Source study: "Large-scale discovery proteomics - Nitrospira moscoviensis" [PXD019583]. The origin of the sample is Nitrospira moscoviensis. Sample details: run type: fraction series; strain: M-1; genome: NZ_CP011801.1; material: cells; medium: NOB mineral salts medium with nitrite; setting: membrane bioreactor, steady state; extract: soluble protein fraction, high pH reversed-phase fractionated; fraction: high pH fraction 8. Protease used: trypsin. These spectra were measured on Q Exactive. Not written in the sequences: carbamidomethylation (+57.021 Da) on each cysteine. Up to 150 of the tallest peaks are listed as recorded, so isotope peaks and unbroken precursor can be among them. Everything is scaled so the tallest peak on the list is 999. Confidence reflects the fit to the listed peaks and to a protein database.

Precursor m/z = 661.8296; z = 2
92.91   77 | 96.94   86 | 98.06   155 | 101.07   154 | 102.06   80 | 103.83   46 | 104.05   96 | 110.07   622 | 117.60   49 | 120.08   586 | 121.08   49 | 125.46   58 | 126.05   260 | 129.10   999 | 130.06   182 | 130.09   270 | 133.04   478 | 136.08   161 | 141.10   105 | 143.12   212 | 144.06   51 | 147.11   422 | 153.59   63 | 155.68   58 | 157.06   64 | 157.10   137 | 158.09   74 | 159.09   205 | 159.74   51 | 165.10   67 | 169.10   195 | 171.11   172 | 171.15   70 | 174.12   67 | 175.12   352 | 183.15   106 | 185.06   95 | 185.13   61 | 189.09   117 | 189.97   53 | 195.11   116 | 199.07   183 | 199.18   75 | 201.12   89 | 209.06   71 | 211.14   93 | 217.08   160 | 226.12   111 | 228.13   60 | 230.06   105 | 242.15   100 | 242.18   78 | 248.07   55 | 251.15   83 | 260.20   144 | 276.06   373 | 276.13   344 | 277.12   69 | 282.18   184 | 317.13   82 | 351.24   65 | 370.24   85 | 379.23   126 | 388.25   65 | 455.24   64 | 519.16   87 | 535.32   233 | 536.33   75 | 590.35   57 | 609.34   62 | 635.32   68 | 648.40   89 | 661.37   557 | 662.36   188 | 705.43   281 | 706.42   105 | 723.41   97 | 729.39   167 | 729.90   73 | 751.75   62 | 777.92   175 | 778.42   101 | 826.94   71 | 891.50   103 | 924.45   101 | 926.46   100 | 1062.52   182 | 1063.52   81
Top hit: GVCDWGIFQIK
Est. probability: 99%
Elemental formula: C61H91N15O16S
Monoisotopic mass: 1321.6489 Da
Matched intensity: 35%
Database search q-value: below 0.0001
Protein: Glycosyltransferase 2-like domain-containing protein (NITMOv2_3506, A0A0K2GG16)
Location: 322-332
Precursor neutral mass: 1321.645 Da
Residues the ladder does not order: G1-V2
Marked peaks:
147.11	y1
260.20	y2
388.25	y3
535.32	y4
648.40	y5
705.43	y6
891.50	y7
157.10	b2
317.13	b3
130.09	y1-NH3
242.18	y2-H2O
370.24	y3-H2O
129.10	a2
519.16	CDWG internal
101.07	immonium Q
120.08	immonium F
133.04	immonium C(cam)
159.09	immonium W
121.08	immonium F+i
536.33	y4+i